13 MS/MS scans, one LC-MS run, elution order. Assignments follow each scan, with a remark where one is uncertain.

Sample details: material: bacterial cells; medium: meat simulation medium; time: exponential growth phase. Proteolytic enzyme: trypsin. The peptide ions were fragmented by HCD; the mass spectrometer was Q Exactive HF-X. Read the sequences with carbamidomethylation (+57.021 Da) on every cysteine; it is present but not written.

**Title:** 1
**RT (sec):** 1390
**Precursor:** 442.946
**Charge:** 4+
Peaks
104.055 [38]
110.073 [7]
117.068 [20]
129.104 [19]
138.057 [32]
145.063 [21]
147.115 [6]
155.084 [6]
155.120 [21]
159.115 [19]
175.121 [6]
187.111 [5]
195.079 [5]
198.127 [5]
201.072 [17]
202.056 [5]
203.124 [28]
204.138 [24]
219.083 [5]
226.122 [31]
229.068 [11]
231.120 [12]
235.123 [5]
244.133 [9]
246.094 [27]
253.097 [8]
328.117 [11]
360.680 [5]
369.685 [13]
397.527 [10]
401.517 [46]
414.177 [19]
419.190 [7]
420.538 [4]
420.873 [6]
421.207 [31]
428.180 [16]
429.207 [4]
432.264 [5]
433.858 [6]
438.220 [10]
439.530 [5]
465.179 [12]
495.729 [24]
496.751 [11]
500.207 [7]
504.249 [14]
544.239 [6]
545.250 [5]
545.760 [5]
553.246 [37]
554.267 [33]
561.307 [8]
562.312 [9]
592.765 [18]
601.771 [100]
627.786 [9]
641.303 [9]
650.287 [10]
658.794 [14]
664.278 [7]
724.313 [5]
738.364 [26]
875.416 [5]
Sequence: no peptide assigned

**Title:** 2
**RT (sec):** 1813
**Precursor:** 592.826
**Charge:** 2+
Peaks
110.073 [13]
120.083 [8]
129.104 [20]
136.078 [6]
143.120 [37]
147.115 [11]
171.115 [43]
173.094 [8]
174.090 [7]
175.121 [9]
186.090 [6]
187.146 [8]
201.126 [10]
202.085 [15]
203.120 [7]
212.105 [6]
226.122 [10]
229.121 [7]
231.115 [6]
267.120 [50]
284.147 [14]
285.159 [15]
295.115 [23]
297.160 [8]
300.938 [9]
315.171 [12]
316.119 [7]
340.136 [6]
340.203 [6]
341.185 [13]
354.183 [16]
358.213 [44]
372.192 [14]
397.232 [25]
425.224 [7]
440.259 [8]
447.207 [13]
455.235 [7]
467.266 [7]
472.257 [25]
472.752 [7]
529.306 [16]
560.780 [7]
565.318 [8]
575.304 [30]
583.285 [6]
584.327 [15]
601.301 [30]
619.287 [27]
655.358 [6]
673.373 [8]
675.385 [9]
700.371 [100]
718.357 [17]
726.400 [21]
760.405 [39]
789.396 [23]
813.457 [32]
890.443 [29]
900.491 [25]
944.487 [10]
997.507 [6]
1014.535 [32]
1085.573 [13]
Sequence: unassigned

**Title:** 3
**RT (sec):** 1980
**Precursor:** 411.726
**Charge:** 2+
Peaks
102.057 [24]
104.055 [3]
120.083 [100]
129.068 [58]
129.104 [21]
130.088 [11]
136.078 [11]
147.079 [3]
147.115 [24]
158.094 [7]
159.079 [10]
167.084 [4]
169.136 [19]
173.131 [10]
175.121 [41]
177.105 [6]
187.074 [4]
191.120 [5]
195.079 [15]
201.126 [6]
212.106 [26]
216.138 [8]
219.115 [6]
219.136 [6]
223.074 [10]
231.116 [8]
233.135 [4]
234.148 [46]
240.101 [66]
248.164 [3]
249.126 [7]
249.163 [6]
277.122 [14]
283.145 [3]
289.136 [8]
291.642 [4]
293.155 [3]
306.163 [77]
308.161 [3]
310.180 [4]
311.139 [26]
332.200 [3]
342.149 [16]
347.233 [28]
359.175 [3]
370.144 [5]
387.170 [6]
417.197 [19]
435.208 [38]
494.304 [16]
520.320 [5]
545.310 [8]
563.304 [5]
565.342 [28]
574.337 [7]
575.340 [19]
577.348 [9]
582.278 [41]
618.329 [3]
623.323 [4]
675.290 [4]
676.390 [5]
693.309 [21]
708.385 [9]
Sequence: EQAFLSK, fairly high
Ions assigned: a1 = 102.057, imm(F) = 120.083, y1-H2O = 129.104, y1-NH3 = 130.088, y1 = 147.115, y2-H2O = 216.138, y2 = 234.148, b2-H2O = 240.101, b3-H2O = 311.139, int(AFL) = 332.200, y3 = 347.233, y4 = 494.304, y5 = 565.342

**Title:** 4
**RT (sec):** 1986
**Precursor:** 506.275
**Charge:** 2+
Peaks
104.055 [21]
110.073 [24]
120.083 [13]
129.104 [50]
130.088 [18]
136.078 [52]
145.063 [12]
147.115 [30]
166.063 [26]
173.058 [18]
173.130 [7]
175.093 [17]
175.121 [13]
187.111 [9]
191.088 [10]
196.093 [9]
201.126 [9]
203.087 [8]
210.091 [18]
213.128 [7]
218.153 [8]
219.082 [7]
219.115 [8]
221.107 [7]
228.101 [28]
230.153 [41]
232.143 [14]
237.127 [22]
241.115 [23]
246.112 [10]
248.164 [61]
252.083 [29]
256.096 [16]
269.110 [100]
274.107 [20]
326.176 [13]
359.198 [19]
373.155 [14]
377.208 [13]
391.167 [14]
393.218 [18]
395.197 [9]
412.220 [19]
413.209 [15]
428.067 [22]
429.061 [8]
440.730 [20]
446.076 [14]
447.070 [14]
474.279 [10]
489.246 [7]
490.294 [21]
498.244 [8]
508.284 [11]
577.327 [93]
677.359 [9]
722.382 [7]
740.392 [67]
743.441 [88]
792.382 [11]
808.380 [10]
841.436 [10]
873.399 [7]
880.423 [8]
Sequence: MHPIDSIAK, very low
Ions assigned: imm(M) = 104.055, imm(H) = 110.073, y1-NH3 = 130.088, y1 = 147.115, y2-NH3 = 201.126, y2 = 218.153, a2 = 241.115, b2 = 269.110, y7 = 743.441

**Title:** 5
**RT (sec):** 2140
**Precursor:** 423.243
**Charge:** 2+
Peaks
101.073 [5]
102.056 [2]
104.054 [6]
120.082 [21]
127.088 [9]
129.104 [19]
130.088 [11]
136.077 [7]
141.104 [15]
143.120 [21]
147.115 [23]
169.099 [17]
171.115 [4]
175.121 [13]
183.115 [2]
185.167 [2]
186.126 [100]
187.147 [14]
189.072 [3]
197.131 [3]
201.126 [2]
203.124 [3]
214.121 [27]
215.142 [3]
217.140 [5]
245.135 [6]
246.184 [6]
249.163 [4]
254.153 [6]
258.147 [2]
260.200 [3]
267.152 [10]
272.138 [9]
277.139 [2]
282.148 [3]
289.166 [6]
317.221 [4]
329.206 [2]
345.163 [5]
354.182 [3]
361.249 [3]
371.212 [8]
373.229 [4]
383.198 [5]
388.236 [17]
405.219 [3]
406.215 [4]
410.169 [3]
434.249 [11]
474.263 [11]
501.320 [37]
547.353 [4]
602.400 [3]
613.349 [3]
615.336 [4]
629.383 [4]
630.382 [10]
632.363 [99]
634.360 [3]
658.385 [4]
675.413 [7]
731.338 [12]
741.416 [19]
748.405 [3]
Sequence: NVMLVNR, medium
Ions assigned: imm(M) = 104.054, y1 = 175.121, a2 = 186.126, b2 = 214.121, int(ML-CO) = 217.140, int(ML) = 245.135, y2-NH3 = 272.138, y2 = 289.166, b3 = 345.163, y3-NH3 = 371.212, y3 = 388.236, y4 = 501.320, y5-NH3 = 615.336, y5 = 632.363

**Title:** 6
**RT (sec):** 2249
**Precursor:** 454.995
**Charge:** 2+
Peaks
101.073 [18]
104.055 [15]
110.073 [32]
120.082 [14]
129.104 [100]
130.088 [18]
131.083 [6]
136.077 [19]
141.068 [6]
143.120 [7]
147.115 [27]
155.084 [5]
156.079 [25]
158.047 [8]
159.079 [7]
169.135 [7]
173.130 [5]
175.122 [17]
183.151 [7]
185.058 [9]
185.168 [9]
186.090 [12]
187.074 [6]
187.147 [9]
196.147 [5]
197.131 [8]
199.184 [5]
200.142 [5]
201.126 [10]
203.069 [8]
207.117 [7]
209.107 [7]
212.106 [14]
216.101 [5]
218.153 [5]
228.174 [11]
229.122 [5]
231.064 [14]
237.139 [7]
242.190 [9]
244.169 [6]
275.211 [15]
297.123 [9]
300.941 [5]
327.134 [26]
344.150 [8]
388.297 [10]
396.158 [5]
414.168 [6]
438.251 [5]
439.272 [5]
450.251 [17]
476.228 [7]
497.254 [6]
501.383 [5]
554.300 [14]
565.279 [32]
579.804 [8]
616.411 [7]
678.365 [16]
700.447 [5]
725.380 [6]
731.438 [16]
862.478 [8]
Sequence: unassigned

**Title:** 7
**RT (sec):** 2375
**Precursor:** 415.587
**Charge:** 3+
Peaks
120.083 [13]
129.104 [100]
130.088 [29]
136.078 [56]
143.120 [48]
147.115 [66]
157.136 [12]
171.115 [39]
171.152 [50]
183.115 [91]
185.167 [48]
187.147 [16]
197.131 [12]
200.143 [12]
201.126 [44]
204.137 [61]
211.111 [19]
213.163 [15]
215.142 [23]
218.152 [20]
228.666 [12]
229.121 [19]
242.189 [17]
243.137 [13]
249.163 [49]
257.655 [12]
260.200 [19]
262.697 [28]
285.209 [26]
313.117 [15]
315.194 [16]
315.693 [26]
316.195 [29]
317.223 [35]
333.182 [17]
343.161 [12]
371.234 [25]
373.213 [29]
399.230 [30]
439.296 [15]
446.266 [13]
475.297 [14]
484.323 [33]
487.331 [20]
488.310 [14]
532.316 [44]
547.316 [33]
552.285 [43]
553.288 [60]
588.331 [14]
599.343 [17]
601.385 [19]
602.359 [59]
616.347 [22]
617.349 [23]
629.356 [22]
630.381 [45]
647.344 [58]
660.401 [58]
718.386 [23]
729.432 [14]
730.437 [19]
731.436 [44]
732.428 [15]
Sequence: no reliable match

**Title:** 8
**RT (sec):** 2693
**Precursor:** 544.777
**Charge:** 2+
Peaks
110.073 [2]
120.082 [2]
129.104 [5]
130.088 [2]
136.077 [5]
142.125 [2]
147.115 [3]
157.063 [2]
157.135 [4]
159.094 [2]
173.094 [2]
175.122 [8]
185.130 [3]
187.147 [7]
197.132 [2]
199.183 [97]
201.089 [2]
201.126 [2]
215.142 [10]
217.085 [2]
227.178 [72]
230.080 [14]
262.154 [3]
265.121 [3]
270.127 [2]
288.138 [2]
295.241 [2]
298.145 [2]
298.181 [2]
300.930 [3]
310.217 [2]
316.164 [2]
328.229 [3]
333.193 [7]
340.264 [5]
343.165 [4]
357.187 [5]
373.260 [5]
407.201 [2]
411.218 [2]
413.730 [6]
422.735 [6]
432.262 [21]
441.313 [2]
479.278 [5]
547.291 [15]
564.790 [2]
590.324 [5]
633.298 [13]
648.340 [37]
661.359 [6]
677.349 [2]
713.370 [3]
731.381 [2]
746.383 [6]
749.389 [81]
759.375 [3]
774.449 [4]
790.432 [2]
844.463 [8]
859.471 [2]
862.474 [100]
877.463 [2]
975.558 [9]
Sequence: DNILPEMEK, medium
Ions assigned: y1-H2O = 129.104, y1-NH3 = 130.088, y1 = 147.115, b2 = 230.080, b3 = 343.165, y3 = 407.201, y5 = 633.298, y6 = 746.383, y7 = 859.471
Probably mixed in: LLLTTDVASR, 2+, precursor 544.83. Ions: y1 = 175.122, b2 = 227.178, y2 = 262.154, y3 = 333.193, b3 = 340.264, y4 = 432.262, b4 = 441.313, y5 = 547.291, y6 = 648.340, y7 = 749.389, y8 = 862.474, y9 = 975.558

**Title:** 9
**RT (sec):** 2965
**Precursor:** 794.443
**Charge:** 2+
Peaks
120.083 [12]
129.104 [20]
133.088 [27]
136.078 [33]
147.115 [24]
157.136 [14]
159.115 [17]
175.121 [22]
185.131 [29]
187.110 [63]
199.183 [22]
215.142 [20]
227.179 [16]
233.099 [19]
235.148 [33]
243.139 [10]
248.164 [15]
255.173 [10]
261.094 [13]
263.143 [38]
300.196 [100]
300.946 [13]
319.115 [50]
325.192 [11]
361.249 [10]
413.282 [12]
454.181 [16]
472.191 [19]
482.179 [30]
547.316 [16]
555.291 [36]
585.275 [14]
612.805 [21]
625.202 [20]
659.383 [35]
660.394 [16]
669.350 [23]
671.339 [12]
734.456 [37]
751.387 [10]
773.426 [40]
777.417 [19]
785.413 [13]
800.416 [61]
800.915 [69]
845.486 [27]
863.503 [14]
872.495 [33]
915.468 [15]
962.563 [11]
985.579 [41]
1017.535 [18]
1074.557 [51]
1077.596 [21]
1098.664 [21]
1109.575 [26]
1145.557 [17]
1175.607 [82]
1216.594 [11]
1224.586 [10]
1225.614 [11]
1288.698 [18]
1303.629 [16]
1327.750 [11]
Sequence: EMAGTILVNPNTISK, fairly high
Ions assigned: y1-H2O = 129.104, y1 = 147.115, a2 = 233.099, b2 = 261.094, b5-H2O = 472.191, b6-H2O = 585.275, y6 = 659.383, y7 = 773.426, y8 = 872.495, y9 = 985.579, y10 = 1098.664

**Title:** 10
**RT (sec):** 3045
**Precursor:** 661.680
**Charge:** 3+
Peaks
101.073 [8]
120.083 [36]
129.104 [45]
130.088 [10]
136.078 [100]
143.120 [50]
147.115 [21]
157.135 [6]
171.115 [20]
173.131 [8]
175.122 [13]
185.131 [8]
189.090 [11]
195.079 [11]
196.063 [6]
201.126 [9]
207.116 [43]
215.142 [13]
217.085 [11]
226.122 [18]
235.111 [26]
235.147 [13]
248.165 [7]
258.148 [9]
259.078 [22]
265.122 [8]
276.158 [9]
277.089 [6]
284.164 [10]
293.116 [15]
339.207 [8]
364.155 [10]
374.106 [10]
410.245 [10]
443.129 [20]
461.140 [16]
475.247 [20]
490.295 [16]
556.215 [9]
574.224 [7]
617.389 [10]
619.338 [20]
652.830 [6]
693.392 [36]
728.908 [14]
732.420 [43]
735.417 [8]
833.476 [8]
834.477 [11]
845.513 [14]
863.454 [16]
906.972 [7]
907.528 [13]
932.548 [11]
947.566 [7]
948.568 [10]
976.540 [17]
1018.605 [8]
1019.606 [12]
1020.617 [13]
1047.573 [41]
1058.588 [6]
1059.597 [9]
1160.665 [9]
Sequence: YAYEAPQLALMDSNLKR, fairly high
Ions assigned: imm(Q) = 101.073, imm(Y) = 136.078, y1 = 175.122, a2 = 207.116, b2 = 235.111, int(PQL) = 339.207, int(AYE) = 364.155, int(APQL) = 410.245, y12²⁺ = 693.392, y13²⁺ = 728.908, y7 = 863.454, y8 = 976.540, y9 = 1047.573, y10 = 1160.665

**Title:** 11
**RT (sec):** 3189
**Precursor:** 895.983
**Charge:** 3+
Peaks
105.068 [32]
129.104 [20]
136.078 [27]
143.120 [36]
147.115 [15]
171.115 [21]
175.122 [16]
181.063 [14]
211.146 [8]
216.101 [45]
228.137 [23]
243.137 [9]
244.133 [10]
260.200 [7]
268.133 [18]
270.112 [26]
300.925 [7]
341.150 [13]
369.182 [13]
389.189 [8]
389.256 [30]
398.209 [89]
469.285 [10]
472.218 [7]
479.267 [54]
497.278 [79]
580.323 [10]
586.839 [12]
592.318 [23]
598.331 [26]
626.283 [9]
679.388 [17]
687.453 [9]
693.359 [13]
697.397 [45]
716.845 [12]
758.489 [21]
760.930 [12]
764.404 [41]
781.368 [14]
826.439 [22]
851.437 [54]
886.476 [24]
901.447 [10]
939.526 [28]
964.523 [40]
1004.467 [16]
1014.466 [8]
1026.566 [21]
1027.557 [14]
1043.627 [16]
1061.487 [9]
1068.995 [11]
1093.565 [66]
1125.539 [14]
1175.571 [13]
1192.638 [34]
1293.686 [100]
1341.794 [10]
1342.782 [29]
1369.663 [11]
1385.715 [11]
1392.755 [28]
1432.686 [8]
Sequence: unassigned

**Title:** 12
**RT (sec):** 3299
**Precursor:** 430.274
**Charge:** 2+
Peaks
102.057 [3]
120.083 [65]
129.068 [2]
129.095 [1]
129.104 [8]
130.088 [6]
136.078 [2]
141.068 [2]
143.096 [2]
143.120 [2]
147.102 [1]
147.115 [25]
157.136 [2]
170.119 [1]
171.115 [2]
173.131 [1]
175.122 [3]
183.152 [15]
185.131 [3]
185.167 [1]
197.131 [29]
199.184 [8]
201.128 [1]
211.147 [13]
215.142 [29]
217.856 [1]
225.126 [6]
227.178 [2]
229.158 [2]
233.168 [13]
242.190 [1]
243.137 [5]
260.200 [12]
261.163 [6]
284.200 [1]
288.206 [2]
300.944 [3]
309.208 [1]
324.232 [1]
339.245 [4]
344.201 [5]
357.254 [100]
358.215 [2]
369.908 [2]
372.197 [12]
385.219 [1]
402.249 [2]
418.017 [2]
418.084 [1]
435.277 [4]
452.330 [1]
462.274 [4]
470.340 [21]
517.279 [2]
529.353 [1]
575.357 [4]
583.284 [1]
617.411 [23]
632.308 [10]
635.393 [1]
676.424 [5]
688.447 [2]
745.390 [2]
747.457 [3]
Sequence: ELFLPLK, medium
Ions assigned: a1 = 102.057, imm(F) = 120.083, y1-H2O = 129.104, y1-NH3 = 130.088, y1 = 147.115, int(LP-CO) = 183.152, int(LP) = 211.147, a2 = 215.142, b2-H2O = 225.126, int(LF-CO) = 233.168, y2-H2O = 242.190, b2 = 243.137, y2 = 260.200, int(LF) = 261.163, y5²⁺ = 309.208, int(LPL) = 324.232, y3-H2O = 339.245, y3 = 357.254, int(FLP) = 358.215, b3-H2O = 372.197, y4-H2O = 452.330, y4 = 470.340, y5 = 617.411

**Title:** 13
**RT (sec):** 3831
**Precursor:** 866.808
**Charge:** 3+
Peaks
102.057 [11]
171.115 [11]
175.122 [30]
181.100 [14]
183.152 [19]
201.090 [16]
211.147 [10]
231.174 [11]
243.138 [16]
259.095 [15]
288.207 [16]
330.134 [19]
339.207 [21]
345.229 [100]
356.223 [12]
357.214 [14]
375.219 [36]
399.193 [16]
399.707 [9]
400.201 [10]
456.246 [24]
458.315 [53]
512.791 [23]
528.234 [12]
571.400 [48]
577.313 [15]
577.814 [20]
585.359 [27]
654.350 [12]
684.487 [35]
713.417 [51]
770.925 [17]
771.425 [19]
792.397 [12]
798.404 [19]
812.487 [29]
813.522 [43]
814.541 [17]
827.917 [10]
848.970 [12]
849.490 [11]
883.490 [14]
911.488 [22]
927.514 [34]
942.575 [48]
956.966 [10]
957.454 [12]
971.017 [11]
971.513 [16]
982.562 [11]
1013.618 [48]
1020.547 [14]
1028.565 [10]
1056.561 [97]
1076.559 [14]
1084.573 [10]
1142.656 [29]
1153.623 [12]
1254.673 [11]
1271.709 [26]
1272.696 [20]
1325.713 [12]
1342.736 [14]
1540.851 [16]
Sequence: unidentified